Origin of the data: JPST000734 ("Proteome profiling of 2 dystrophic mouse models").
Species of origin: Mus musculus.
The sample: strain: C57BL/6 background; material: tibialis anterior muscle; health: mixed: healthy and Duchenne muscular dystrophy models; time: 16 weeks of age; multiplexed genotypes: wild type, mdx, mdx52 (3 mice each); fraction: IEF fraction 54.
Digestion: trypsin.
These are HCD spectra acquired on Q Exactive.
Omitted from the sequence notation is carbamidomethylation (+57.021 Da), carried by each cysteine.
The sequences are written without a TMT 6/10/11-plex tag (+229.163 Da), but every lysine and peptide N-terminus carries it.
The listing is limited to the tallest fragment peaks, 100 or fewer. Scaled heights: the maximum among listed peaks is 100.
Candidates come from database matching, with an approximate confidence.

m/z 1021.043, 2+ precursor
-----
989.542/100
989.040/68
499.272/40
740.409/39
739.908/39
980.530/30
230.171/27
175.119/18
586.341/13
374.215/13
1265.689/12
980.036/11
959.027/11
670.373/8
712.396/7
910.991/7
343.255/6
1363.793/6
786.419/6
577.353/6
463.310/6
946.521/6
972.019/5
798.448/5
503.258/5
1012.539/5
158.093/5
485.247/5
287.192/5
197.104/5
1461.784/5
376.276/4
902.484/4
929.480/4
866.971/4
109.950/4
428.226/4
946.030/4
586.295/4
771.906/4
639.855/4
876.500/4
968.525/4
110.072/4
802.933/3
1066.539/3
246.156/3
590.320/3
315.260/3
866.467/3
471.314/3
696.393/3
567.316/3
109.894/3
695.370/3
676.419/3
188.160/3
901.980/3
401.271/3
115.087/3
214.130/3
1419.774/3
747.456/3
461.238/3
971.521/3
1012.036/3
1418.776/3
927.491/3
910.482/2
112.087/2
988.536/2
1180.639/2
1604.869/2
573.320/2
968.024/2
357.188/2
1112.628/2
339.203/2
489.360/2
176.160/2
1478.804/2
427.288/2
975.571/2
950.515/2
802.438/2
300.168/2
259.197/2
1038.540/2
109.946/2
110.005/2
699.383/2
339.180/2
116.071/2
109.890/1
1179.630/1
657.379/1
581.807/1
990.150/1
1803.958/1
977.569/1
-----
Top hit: GPDGRPLQEVIM(+15.99)EQAR
Confidence: 99%
Modified residues: oxidation on M12
Theoretical neutral mass: 2040.0625 Da
Cleavages seen: 10 of 15
Protein match: Complex I intermediate-associated protein 30, mitochondrial (Ndufaf1, Q9CWX2)
Organism: Mus musculus
Neutral mass: 2040.071 Da
Order taken from the database: P2-D3, G4-R5, P6-E9
Assigned peaks: imm R-NH3 (112.087), y1-NH3+ (158.093), y1+ (175.119), whole tag (230.171), y2+ (246.156), a1+ (259.197), b1+ (287.192), y3-NH3+ (357.188), y3+ (374.215), y4-H2O+ (485.247), b3+ (499.272), y4+ (503.258), b9-NH3++ (581.807), y5-CH4SO+ (586.295), b9++ (590.320), b10++ (639.855), b5-NH3+ (695.370), b11++ (696.393), y6-CH4SO+ (699.383), b5+ (712.396), y13-CH4SO++ (739.908), y13-CH4SO++ isotope (740.409), y13++ (771.906), y7-CH4SO+ (798.448), y8-CH4SO+ (927.491), precursor-CH4SO++ (989.040), precursor-CH4SO++ isotope (989.542), precursor-H2O++ (1012.036), precursor-H2O++ isotope (1012.539), b9+ (1179.630), y11-CH4SO+ (1265.689), y13-CH4SO+ (1478.804)